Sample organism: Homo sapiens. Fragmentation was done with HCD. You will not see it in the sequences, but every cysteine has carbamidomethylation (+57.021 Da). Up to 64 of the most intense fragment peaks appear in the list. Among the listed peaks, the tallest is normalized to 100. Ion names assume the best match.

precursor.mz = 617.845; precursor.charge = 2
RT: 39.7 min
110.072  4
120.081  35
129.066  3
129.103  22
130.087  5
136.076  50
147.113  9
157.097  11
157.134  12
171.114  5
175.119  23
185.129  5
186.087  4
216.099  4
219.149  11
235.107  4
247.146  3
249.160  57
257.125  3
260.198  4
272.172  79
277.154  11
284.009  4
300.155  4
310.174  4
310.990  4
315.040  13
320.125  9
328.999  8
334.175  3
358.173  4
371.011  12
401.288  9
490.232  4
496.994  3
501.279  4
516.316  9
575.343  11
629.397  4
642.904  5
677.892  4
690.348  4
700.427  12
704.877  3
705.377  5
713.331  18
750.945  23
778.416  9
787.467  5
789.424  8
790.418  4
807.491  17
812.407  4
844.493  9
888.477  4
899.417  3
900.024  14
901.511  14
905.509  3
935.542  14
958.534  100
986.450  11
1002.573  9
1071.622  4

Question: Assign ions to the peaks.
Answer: y1 +R 175.119; y3 +LL 401.288; y4 +D 516.316; y5 +L 629.397; y6 +A 700.427; y7 +S 787.467; y8 +G 844.493; y9 +G 901.511; y10 +G 958.534; y11 +L 1071.622; b2 +YL 277.154; b3 +G 334.175; a2 249.160; int(GSA) 216.099; int(ALD) 300.155; Y immonium 136.076

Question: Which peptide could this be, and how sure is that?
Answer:
#1 YLGGGSALDLLR	firm, 99%

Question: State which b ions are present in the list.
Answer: b2 and b3.

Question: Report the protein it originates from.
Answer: Serine/threonine-protein kinase 26 (STK26, Q9P289), residues 101 to 112.